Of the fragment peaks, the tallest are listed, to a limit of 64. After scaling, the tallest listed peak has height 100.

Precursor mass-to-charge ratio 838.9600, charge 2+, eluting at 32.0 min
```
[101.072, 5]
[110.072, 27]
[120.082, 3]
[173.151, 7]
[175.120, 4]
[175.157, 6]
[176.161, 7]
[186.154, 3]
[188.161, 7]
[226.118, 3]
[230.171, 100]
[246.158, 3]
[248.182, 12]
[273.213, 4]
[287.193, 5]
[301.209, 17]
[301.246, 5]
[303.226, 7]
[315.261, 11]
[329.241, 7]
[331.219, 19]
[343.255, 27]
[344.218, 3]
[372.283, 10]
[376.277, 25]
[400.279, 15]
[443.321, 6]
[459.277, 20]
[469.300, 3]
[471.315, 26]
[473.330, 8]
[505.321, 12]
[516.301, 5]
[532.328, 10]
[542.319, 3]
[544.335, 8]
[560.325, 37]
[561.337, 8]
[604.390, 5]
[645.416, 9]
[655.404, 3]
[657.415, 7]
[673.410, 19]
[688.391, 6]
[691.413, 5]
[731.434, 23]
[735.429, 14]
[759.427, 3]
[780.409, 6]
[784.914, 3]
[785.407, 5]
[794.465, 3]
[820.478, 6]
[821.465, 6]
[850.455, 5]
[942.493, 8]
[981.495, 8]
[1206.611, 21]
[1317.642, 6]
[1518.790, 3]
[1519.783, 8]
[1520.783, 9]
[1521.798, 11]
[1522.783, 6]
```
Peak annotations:
101.07,Imm-Q
230.17,whole tag
315.26,a1
343.26,b1
376.28,y1
443.32,a2
471.32,b2
505.32,y2
604.39,y3
735.43,y4
850.46,y5
942.49,b6
981.50,y6
1206.61,y8
1317.64,y9-NH3
Top candidate: (tmt)-IQPQMDMVEK(tmt)
Probability correct: 99%
Explained intensity: 40%
Protein: Ketosamine-3-kinase (FN3KRP, Q9HA64)
Protein positions: 173-182
Neutral mass: 1675.905 Da
Stretches of unproven order: P3-Q4

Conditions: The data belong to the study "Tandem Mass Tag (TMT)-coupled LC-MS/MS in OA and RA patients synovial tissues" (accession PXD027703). Organism: Homo sapiens. Experimental condition: run type: fraction series; material: synovial tissue; mixed groups: rheumatoid arthritis pools and osteoarthritis pools; extract: high pH reversed-phase peptide fraction. Proteolysis was carried out with trypsin. Data were collected with HCD fragmentation on Q Exactive.